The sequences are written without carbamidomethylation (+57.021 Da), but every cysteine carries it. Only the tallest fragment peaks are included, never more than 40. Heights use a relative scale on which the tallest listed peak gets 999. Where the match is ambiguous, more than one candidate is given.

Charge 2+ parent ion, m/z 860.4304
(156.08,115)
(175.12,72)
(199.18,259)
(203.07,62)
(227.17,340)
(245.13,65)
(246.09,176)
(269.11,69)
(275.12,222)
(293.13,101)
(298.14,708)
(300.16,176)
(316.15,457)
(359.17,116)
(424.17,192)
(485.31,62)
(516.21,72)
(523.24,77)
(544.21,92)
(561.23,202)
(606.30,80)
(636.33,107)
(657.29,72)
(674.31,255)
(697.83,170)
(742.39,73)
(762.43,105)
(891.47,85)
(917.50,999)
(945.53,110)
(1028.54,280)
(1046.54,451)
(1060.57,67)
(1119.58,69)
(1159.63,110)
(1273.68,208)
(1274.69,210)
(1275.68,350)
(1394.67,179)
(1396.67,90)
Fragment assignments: y1 +H = 156.08, y2 +H = 293.13, y3 +M = 424.17, y4 +V = 523.24, y5 +L = 636.33, y8 +PAI = 917.50, y9 +E = 1046.54, y10 +I = 1159.63, y11 +N = 1273.68, b2 +DS = 203.07, b3 +I = 316.15, b5 +MN = 561.23, b6 +I = 674.31, y2-18 = 275.12, y9-18 = 1028.54, b3-18 = 298.14, b5-17 = 544.21, b6-17 = 657.29, internal IL-28 = 199.18, internal IL = 227.17, internal IM = 245.13, internal MN = 246.09, internal MH = 269.11, internal IMN = 359.17, y11 isotope = 1274.69
Possible identities:
1. DSIMNIEPAILVMHH (99%)
Modifications: none
Molecular formula: C75H122N20O22S2
Calculated mass: 1718.8484 Da
Precursor mass error: -1.2 ppm
Matched intensity: 77%
Residues whose order the peaks leave open: D1-S2, P8-I10

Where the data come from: The sample was prepared from Homo sapiens. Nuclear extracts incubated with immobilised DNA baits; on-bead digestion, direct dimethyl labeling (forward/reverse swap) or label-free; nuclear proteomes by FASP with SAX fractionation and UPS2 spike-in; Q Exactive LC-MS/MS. Conditions of this sample: material: peripheral blood mononuclear cell nuclear extract; treatment: none (nuclear proteome); extract: nuclear extract, FASP digest; method: label-free, SAX fractionation; fraction: SAX pH 5. Fragmentation: HCD.